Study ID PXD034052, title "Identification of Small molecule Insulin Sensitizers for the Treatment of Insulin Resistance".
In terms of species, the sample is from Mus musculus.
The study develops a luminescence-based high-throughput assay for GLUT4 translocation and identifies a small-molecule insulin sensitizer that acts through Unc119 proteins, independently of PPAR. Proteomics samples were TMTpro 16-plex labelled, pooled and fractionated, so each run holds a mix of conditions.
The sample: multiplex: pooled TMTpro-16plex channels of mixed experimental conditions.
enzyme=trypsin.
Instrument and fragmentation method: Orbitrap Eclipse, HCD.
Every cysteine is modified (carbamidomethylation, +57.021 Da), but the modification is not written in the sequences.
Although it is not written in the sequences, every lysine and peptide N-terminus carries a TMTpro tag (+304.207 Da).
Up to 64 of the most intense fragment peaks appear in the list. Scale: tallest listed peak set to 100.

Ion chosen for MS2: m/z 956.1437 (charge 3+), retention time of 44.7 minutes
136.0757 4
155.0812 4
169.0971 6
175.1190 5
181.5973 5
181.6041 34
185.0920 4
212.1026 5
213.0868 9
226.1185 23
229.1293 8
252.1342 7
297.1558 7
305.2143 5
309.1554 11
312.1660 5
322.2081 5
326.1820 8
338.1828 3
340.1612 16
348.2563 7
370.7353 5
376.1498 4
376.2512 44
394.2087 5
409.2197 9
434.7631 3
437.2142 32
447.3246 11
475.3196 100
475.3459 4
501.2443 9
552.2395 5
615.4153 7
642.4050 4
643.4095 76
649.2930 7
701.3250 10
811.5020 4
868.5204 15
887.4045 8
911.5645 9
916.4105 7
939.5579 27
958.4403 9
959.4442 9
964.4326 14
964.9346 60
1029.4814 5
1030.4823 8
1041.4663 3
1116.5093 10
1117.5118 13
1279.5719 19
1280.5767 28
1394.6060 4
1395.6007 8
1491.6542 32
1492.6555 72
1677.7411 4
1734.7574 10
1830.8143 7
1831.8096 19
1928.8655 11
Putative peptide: AVPAPAGAPPGGQPDYSAAWAEYYR - confident
Mods: only the fixed ones | Formula: C126[13C]7H189N31[15N]2O38 | Precursor error: +1.6 ppm | Intensity explained: 68% | Backbone bonds with an ion: 18 of 24 | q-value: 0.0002 | Observed mass: 2865.409 Da | Order taken from the database: P3-A4, P5-A6, P10-Q13, A21-E22
Marked peaks:
136.0757 4 Y immonium
155.0812 4 PG internal
169.0971 6 PA internal
175.1190 5 y1
181.5973 5 n/a
181.6041 34 n/a
185.0920 4 PD-CO internal
212.1026 5 PGG internal
213.0868 9 PD internal
226.1185 23 QP internal
229.1293 8 n/a
252.1342 7 PPG internal
297.1558 7 APAG internal
305.2143 5 cleaved tag
309.1554 11 PPGG internal
312.1660 5 n/a
322.2081 5 n/a
326.1820 8 n/a
338.1828 3 y2
340.1612 16 PGGQ internal
348.2563 7 a1
370.7353 5 n/a
376.1498 4 PDY internal
376.2512 44 b1
394.2087 5 PAPAG internal
409.2197 9 n/a
434.7631 3 n/a
437.2142 32 PPGGQ internal
447.3246 11 a2
475.3196 100 b2
475.3459 4 n/a
501.2443 9 y3
552.2395 5 PGGQPD internal
615.4153 7 a4
642.4050 4 n/a
643.4095 76 b4
649.2930 7 n/a
701.3250 10 y5
811.5020 4 b6
868.5204 15 b7
887.4045 8 y6
911.5645 9 a8
916.4105 7 n/a
939.5579 27 b8
958.4403 9 y7
959.4442 9 y7 M+1
964.4326 14 y17^2+
964.9346 60 n/a
1029.4814 5 y8
1030.4823 8 n/a
1041.4663 3 n/a
1116.5093 10 y9
1117.5118 13 y9 M+1
1279.5719 19 y10
1280.5767 28 y10 M+1
1394.6060 4 y11
1395.6007 8 n/a
1491.6542 32 y12
1492.6555 72 n/a
1677.7411 4 n/a
1734.7574 10 n/a
1830.8143 7 y16
1831.8096 19 n/a
1928.8655 11 n/a